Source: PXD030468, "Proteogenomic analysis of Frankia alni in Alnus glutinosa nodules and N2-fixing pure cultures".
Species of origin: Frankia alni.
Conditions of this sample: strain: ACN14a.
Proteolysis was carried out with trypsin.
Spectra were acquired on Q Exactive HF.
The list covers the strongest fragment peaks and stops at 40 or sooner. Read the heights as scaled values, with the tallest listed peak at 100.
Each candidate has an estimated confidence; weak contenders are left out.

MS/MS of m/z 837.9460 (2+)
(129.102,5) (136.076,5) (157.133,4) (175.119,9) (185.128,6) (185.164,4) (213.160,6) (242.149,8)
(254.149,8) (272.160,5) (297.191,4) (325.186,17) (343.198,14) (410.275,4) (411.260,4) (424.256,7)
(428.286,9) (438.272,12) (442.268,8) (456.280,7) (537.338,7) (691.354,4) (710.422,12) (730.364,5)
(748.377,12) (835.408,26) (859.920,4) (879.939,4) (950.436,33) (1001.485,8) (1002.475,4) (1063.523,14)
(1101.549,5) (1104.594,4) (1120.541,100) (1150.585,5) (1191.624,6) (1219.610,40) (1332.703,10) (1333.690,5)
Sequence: LAGTLVGLDSGGAMSVAR
Estimated probability: 99%
Molecular formula: C70H123N21O24S
Error: +0.2 ppm
Cleavages seen: 11 of 17
Protein: Molybdenum binding protein (FRAAL1673, Q0RQ50)
Residues: 80-97
Identified fragments:
157.133: a2
175.119: y1
185.128: b2
185.164: int(LV-CO)
213.160: int(LV)
242.149: b3
254.149: int(GTL-H2O)
272.160: int(GTL)
325.186: b4-H2O
343.198: b4
428.286: a5
438.272: b5-H2O
456.280: b5
537.338: b6-H2O
691.354: y7
730.364: y8-H2O
748.377: y8
835.408: y9
950.436: y10
1063.523: y11
1120.541: y12
1219.610: y13
1332.703: y14